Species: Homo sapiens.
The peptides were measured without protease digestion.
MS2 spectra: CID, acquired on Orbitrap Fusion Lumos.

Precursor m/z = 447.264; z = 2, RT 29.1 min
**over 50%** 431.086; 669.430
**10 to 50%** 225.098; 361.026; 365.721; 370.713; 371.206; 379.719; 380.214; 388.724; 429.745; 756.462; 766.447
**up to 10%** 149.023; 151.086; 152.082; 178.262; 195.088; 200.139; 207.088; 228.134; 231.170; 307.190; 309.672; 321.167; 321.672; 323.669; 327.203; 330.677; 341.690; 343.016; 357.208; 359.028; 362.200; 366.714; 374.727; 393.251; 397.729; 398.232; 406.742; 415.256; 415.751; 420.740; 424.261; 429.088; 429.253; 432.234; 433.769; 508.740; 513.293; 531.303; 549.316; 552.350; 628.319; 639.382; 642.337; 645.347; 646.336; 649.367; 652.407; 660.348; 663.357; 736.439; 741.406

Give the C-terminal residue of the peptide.
V, valine.

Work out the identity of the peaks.
207.09 → b2-H2O
225.10 → b2
231.17 → y2
323.67 → b6-NH3++
327.20 → y3-H2O
379.72 → b7-H2O++
380.21 → b7-NH3++
388.72 → b7++
432.23 → b4-H2O
531.30 → b5-H2O
549.32 → b5
552.35 → internal PKVNL
645.35 → b6-H2O
646.34 → b6-NH3
652.41 → y6-NH3
663.36 → b6
669.43 → y6
756.46 → y7

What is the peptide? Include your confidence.
HSPKVNLV - 0.99

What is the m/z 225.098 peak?
m/z 225.098 is assigned as b2, that is, the first 2 residues (HS), charge 1+.